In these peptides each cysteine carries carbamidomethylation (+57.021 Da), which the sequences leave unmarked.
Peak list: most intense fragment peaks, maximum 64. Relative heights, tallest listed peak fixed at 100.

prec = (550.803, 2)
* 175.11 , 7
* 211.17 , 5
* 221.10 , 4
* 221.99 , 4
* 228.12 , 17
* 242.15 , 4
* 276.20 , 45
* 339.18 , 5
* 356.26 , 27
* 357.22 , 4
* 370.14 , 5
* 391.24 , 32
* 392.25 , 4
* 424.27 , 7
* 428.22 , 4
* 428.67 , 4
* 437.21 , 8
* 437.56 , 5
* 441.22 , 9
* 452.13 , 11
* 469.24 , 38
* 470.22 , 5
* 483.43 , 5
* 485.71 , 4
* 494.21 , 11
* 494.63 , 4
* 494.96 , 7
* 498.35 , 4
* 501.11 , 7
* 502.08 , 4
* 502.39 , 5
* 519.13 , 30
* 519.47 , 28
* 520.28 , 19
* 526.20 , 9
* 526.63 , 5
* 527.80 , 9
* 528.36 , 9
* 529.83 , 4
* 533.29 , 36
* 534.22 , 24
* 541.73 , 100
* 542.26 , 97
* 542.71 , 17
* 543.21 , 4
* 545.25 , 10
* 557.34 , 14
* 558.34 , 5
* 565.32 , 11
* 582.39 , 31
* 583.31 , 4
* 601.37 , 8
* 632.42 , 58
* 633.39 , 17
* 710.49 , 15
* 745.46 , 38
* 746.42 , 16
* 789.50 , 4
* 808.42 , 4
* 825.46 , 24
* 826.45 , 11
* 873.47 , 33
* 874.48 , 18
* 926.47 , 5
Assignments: 175.11 -> y1; 211.17 -> b2-NH3; 228.12 -> b2; 276.20 -> y2; 339.18 -> b3-NH3; 356.26 -> b3; 357.22 -> b3 isotope; 391.24 -> y3; 392.25 -> y3 isotope; 437.21 -> y7++; 469.24 -> b4; 470.22 -> b4 isotope; 494.21 -> y8++; 519.13 -> y4; 541.73 -> parent-H2O++; 565.32 -> b5-NH3; 582.39 -> b5; 583.31 -> b5 isotope; 632.42 -> y5; 633.39 -> y5 isotope; 710.49 -> b6; 745.46 -> y6; 746.42 -> y6 isotope; 808.42 -> b7-NH3; 825.46 -> b7; 826.45 -> b7 isotope; 873.47 -> y7; 874.48 -> y7 isotope; 926.47 -> b8
Leading candidate: LNQLLQDTR
Est. probability: 99%
Molecular formula: C46H81N15O16
Monoisotopic mass: 1099.5986 Da
Intensity explained: 61%
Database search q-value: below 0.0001
Protein's organism: Prymnesium parvum
Observed mass: 1099.591 Da

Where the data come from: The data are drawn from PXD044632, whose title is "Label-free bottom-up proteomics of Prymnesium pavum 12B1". Sample species: Prymnesium parvum. Sample details: strain: 12B1; material: lyophilized cell pellet; extract: tryptic peptides (urea/SDS lysate). Protease for the digest: trypsin. Acquisition details: instrument Orbitrap Fusion, fragmentation CID. Fragment m/z values are accurate only to about 0.5.